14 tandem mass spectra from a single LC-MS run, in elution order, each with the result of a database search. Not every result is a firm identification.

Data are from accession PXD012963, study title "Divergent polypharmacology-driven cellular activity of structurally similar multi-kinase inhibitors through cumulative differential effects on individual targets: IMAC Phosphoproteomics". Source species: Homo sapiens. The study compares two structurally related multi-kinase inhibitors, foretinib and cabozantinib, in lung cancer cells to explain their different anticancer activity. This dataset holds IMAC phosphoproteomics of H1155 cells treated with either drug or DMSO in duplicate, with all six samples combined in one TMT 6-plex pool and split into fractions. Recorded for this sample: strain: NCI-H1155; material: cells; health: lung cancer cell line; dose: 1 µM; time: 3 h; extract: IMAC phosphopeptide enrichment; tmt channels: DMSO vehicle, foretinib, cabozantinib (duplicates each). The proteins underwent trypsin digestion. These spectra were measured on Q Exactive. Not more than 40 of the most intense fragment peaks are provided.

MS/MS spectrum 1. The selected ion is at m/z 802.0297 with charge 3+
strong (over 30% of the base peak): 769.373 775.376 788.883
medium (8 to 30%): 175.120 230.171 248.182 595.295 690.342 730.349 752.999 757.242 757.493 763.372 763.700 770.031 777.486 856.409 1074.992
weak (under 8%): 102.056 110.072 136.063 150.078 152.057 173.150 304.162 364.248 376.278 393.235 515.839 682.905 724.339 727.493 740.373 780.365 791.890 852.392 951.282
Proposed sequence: [TMT6plex]-YSDEQLNSGRQS[Phospho]PSQNER (90%)
Fragment ions: 175.120 y1+, 304.162 y2+, 730.349 y6+, 393.235 b1+, 595.295 b3+, 724.339 b4+, 852.392 b5+, 690.342 b10++, 791.890 y14-H3PO4++, 856.409 y15-H3PO4++, 788.883 b12-H3PO4++, 769.373 prec-H3PO4+++, 102.056 immonium E, 230.171 whole tag

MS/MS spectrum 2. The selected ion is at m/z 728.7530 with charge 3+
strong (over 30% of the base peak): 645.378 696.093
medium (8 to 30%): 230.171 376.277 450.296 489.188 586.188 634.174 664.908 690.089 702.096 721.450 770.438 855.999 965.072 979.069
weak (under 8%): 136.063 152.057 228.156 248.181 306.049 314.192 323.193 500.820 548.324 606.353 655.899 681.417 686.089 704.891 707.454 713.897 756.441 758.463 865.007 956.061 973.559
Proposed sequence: [TMT6plex]-K[TMT6plex]RSS[Phospho]TLSQLPGDK[TMT6plex] (55%); [TMT6plex]-K[TMT6plex]RS[Phospho]STLSQLPGDK[TMT6plex] (45%)
Same sequence; the site is what is uncertain.
Fragment ions for the first candidate: 376.277 y1+, 548.324 y3+, 645.378 y4+, 323.193 y4++, 758.463 y5+, 973.559 y7+, 606.353 b6++, 713.897 b8++, 770.438 b9++, 314.192 y4-H2O++, 450.296 b4-H3PO4++, 500.820 b5-H3PO4++, 664.908 b8-H3PO4++, 704.891 b8-H2O++, 721.450 b9-H3PO4++, 855.999 b12-H3PO4++, 696.093 prec-H3PO4+++, 230.171 whole tag

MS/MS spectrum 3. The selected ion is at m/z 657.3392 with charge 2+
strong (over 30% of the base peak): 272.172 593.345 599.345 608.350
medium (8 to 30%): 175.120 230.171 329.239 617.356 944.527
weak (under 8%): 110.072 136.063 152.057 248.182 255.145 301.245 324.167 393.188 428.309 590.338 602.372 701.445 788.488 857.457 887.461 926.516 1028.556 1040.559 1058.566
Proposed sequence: [TMT6plex]-VVSSVSSS[Phospho]PR (95%)
Fragment ions: 175.120 y1+, 272.172 y2+, 329.239 b1+, 428.309 b2+, 602.372 b4+, 701.445 b5+, 255.145 y2-NH3+, 887.461 y9-H3PO4+, 944.527 b8-H3PO4+, 301.245 a1+, 608.350 prec-H3PO4++, 230.171 whole tag

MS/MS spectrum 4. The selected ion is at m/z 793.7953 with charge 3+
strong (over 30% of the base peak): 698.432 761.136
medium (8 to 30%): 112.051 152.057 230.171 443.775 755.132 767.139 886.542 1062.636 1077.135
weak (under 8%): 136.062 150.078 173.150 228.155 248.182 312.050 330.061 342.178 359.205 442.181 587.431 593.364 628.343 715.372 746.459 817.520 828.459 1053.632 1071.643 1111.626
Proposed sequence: [TMT6plex]-K[TMT6plex]TES[Phospho]PIK[TMT6plex]LSPATPSR (99%)
Fragment ions: 359.205 y3+, 628.343 y6+, 715.372 y7+, 828.459 y8+, 593.364 y9++, 698.432 y11++, 587.431 b1+, 817.520 b3+, 342.178 y3-NH3+, 886.542 b4-H3PO4+, 443.775 b4-H3PO4++, 761.136 prec-H3PO4+++, 230.171 whole tag

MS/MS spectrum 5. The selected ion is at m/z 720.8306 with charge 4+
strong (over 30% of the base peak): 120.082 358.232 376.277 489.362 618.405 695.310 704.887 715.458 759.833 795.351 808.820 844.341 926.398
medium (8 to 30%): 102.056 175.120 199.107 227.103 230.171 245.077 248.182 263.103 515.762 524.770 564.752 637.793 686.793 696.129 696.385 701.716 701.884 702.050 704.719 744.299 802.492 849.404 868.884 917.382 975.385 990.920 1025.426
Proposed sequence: [TMT6plex]-RHS[Phospho]WHDEDDEAFDESPELK[TMT6plex] (99%)
Fragment ions: 376.277 y1+, 489.362 y2+, 618.405 y3+, 715.458 y4+, 358.232 y4++, 802.492 y5+, 564.752 b6++, 686.793 b8++, 744.299 b9++, 808.820 b10++, 844.341 b11++, 975.385 b13++, 515.762 b6-H3PO4++, 637.793 b8-H3PO4++, 695.310 b9-H3PO4++, 759.833 b10-H3PO4++, 795.351 b11-H3PO4++, 868.884 b12-H3PO4++, 926.398 b13-H3PO4++, 990.920 b14-H3PO4++, 199.107 int(PE-CO), 227.103 int(PE), 245.077 int(DE), 263.103 int(FD), 102.056 immonium E, 120.082 immonium F, 230.171 whole tag

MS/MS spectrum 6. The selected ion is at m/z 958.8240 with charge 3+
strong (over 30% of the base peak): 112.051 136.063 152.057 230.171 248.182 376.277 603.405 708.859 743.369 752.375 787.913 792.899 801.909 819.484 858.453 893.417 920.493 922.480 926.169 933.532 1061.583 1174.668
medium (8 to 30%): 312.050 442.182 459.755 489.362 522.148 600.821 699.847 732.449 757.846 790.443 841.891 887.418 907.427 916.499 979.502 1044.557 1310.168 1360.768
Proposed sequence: [TMT6plex]-YRTAS[Phospho]QGPQTDSVIQNSENIK[TMT6plex] (75%); [TMT6plex]-YRT[Phospho]ASQGPQTDSVIQNSENIK[TMT6plex] (20%)
Same sequence; the site is what is uncertain.
Fragment ions for the first candidate: 376.277 y1+, 489.362 y2+, 603.405 y3+, 732.449 y4+, 819.484 y5+, 933.532 y6+, 1061.583 y7+, 1174.668 y8+, 1360.768 y10+, 757.846 b11++, 916.499 y6-NH3+, 1044.557 y7-NH3+, 790.443 b5-H3PO4+, 459.755 b6-H3PO4++, 600.821 b9-H3PO4++, 708.859 b11-H3PO4++, 752.375 b12-H3PO4++, 801.909 b13-H3PO4++, 841.891 b13-H2O++, 858.453 b14-H3PO4++, 922.480 b15-H3PO4++, 979.502 b16-H3PO4++, 926.169 prec-H3PO4+++, 230.171 whole tag

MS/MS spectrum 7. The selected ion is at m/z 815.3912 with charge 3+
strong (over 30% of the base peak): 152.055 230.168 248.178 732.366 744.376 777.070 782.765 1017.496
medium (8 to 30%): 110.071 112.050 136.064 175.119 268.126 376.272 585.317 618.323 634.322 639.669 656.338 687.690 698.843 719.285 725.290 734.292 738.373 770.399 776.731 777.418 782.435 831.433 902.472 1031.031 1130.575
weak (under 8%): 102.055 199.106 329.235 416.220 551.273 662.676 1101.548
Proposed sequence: [TMT6plex]-VSSDNVADLHEK[TMT6plex]YSGST[Phospho]P (60%); [TMT6plex]-VSSDNVADLHEK[TMT6plex]YSGS[Phospho]TP (30%); [TMT6plex]-VSSDNVADLHEK[TMT6plex]YS[Phospho]GSTP (10%)
Same sequence; the site is what is uncertain.
Fragment ions for the first candidate: 329.235 b1+, 618.323 b4+, 732.366 b5+, 831.433 b6+, 902.472 b7+, 1017.496 b8+, 1130.575 b9+, 634.322 b10++, 698.843 b11++, 1031.031 b15++, 199.106 y2-H3PO4+, 102.055 immonium E, 110.071 immonium H, 230.168 whole tag

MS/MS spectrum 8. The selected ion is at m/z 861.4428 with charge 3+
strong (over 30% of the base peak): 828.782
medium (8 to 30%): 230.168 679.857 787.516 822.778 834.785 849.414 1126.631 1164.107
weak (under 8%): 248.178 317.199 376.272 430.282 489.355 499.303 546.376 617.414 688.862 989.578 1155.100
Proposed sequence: [TMT6plex]-SLS[Phospho]EEK[TMT6plex]EDHSDGLAGLK[TMT6plex] (98%)
Fragment ions: 376.272 y1+, 489.355 y2+, 546.376 y3+, 617.414 y4+, 787.516 y6+, 989.578 y8+, 1126.631 y9+, 317.199 b1+, 430.282 b2+, 499.303 b3-H3PO4+, 679.857 b8-H3PO4++, 849.414 b11-H3PO4++, 828.782 prec-H3PO4+++, 230.168 whole tag

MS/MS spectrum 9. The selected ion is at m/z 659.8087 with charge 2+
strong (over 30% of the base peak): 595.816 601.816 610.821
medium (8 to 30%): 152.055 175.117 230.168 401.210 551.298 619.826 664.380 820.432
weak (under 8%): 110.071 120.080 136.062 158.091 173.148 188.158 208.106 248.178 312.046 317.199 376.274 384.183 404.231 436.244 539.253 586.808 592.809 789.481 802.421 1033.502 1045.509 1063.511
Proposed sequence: [TMT6plex]-SSFLSS[Phospho]PER (90%); [TMT6plex]-SSFLS[Phospho]SPER (10%)
Same sequence; the site is what is uncertain.
Fragment ions for the first candidate: 175.117 y1+, 401.210 y3+, 317.199 b1+, 404.231 b2+, 551.298 b3+, 664.380 b4+, 158.091 y1-NH3+, 384.183 y3-NH3+, 820.432 b6-H3PO4+, 610.821 prec-H3PO4++, 120.080 immonium F, 230.168 whole tag

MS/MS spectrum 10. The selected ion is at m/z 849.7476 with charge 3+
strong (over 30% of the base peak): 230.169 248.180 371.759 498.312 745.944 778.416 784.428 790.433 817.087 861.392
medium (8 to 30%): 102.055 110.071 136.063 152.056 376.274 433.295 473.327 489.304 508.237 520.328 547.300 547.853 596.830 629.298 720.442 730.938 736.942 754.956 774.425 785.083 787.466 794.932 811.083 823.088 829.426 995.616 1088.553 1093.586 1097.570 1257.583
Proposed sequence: [TMT6plex]-S[Phospho]MGTGDTPGLEVPSS[Phospho]PLRK[TMT6plex] (35%); [TMT6plex]-SMGTGDT[Phospho]PGLEVPSS[Phospho]PLRK[TMT6plex] (35%); [TMT6plex]-S[Phospho]MGTGDTPGLEVPS[Phospho]SPLRK[TMT6plex] (5%); [TMT6plex]-SMGT[Phospho]GDTPGLEVPSS[Phospho]PLRK[TMT6plex] (5%)
Same sequence; the site is what is uncertain.
Fragment ions for the first candidate: 376.274 y1+, 371.759 y4++, 1093.586 y7+, 547.300 y7++, 596.830 y8++, 794.932 y12++, 995.616 y7-H3PO4+, 498.312 y7-H3PO4++, 745.944 y12-H3PO4++, 861.392 b7-H3PO4+, 1257.583 b11-H3PO4+, 817.087 prec-H3PO4+++, 102.055 immonium E, 230.169 whole tag

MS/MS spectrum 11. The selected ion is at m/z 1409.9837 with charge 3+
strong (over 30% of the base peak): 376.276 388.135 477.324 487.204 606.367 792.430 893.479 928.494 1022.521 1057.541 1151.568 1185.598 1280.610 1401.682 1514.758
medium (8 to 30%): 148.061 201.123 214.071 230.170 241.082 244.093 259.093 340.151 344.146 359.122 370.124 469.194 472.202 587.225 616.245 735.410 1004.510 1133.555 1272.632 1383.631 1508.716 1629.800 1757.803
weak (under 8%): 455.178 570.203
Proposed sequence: [Acetyl]-M[Oxidation]ADIDNK[TMT6plex]EQSELDQDLDDVEEVEEEETGEETK[TMT6plex] (90%)
Fragment ions: 376.276 y1+, 477.324 y2+, 606.367 y3+, 735.410 y4+, 792.430 y5+, 893.479 y6+, 1022.521 y7+, 1151.568 y8+, 1280.610 y9+, 1508.716 y11+, 1004.510 y7-H2O+, 1133.555 y8-H2O+, 241.082 int(EE-H2O), 244.093 int(DQ), 259.093 int(EE), 344.146 int(DID), 359.122 int(DQD), 370.124 int(EEE-H2O), 388.135 int(EEE), 472.202 int(LDQD), 487.204 int(EEVE), 230.170 whole tag

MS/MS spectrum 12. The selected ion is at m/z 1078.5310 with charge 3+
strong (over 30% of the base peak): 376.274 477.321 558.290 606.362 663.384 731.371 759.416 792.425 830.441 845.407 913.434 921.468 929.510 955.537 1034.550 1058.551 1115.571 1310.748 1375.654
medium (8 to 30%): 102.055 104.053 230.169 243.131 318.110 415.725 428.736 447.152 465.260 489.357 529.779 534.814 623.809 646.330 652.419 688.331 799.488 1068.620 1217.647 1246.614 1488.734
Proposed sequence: [TMT6plex]-NTSNIPVILEPETEES[Phospho]ENEFYIK[TMT6plex] (70%); [TMT6plex]-NTSNIPVILEPET[Phospho]EESENEFYIK[TMT6plex] (20%)
Same sequence; the site is what is uncertain.
Fragment ions for the first candidate: 376.274 y1+, 489.357 y2+, 652.419 y3+, 799.488 y4+, 646.330 b4+, 759.416 b5+, 955.537 b7+, 1068.620 b8+, 1310.748 b10+, 913.434 y13-H3PO4++, 102.055 immonium E, 230.169 whole tag

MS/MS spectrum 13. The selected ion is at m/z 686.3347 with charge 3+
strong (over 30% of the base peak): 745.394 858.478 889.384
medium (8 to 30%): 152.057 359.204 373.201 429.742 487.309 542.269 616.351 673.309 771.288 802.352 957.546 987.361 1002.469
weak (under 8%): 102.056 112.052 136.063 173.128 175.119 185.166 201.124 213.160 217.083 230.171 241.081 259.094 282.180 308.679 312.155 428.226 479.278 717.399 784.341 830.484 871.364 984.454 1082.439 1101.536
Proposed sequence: [TMT6plex]-SGLEELVLSEMNS[Phospho]PSR (98%)
Fragment ions: 175.119 y1+, 359.204 y3+, 771.288 y6+, 987.361 y8+, 487.309 b3+, 616.351 b4+, 745.394 b5+, 858.478 b6+, 957.546 b7+, 428.226 y4-H3PO4+, 542.269 y5-H3PO4+, 673.309 y6-H3PO4+, 802.352 y7-H3PO4+, 889.384 y8-H3PO4+, 1002.469 y9-H3PO4+, 1082.439 y9-H2O+, 1101.536 y10-H3PO4+, 717.399 a5+, 830.484 a6+, 173.128 int(LS-CO), 185.166 int(LV-CO), 201.124 int(LS), 213.160 int(LV), 217.083 int(SE), 241.081 int(EE-H2O), 259.094 int(EE), 102.056 immonium E, 230.171 whole tag

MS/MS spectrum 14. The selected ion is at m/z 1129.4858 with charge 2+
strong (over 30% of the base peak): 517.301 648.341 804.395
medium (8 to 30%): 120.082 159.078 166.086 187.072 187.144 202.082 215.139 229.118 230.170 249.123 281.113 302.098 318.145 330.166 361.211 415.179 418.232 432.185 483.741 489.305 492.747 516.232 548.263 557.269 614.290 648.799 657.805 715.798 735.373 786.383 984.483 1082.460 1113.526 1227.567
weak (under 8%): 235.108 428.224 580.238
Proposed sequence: [TMT6plex]-MGVMSS[Phospho]PTENSFTLDADF (85%)
Fragment ions: 166.086 y1+, 281.113 y2+, 361.211 b1+, 418.232 b2+, 517.301 b3+, 648.341 b4+, 735.373 b5+, 804.395 b6-H3PO4+, 1082.460 b8-H2O+, 489.305 a3+, 159.078 int(DA-CO), 187.072 int(DA), 187.144 int(TL-CO), 202.082 int(NS), 215.139 int(TL), 229.118 int(LD), 235.108 int(SF), 249.123 int(FT), 302.098 int(DAD), 330.166 int(TLD), 415.179 int(LDAD), 120.082 immonium F, 230.170 whole tag